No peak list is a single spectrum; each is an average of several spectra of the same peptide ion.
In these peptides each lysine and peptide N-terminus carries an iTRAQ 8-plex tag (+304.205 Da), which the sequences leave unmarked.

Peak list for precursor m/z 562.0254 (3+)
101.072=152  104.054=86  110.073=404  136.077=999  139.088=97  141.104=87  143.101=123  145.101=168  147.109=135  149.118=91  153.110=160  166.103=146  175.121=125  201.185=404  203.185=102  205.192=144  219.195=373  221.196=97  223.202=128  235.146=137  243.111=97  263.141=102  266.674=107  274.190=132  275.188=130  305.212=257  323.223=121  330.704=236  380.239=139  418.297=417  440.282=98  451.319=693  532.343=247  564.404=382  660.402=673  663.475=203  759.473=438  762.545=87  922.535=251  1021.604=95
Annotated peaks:
  451.319 y1
  564.404 y2
  663.475 y3
  762.545 y4
  418.297 b1
  532.343 b2
  660.402 b3
  759.473 b4
  922.535 b5
  1021.604 b6
  274.190 y2-NH3 2+
  235.146 VY-CO internal
  243.111 NQ internal
  263.141 VY internal
  101.072 imm. Q
  136.077 imm. Y
  305.212 cleaved tag
Likeliest peptide: INQVYVVLK
How sure: 99%
PTMs: only the fixed ones
Explained intensity: 59%
Bond coverage: 8 of 8
Taxon: Escherichia coli

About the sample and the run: organism=Escherichia coli. MS2 fragmentation method: HCD.